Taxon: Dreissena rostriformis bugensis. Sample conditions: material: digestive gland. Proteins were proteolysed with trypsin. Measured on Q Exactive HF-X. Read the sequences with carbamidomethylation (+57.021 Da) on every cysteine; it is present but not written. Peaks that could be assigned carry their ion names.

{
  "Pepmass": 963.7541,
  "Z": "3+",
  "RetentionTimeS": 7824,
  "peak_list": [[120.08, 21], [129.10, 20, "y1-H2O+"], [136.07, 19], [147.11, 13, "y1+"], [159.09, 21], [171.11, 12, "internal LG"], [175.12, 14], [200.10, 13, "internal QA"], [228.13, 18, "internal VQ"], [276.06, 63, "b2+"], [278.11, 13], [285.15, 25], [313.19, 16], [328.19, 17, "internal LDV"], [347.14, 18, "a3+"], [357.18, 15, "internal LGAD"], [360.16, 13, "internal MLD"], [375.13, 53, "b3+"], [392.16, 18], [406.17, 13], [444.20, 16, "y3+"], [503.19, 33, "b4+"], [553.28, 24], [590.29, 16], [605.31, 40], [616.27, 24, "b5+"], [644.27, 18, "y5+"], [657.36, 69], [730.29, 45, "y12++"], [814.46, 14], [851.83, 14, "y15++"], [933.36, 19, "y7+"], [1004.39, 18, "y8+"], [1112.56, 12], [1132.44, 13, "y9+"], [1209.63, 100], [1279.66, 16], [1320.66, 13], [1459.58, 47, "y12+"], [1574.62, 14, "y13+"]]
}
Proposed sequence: CDVQIMLDVLGADPTEQACEAECHK (99%)
PTMs: only the fixed ones
Formula: C117H189N33O44S4
Theoretical neutral mass: 2888.2449 Da
Intensity explained: 53%
Bond coverage: 13 of 24
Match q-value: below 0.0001
Observed mass: 2888.240 Da